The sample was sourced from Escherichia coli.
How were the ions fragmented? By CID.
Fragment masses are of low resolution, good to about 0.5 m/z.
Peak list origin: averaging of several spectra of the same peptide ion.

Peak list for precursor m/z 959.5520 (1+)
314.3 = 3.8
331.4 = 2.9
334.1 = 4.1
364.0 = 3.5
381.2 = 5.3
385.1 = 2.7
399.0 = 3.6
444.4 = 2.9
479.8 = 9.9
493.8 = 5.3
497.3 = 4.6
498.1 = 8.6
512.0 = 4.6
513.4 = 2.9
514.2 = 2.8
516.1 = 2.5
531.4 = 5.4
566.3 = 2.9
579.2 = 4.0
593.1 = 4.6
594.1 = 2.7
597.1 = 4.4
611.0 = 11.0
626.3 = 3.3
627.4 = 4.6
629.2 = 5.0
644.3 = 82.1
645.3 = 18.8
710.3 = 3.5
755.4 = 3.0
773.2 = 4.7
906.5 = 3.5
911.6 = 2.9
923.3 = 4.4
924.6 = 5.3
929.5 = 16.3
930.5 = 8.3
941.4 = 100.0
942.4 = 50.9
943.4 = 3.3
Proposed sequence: VSEISIVGR
Posterior probability: 99%
Next best: none
Molecular formula: C41H74N12O14
Calculated monoisotopic mass: 958.5447 Da
Bonds covered: 1 of 8
Species: Escherichia coli
Labelled peaks: precursor-H2O 941.4, y(6) 644.3, y(6) isotope 645.3, b(6)-H2O 611.0, b(5)-H2O 498.1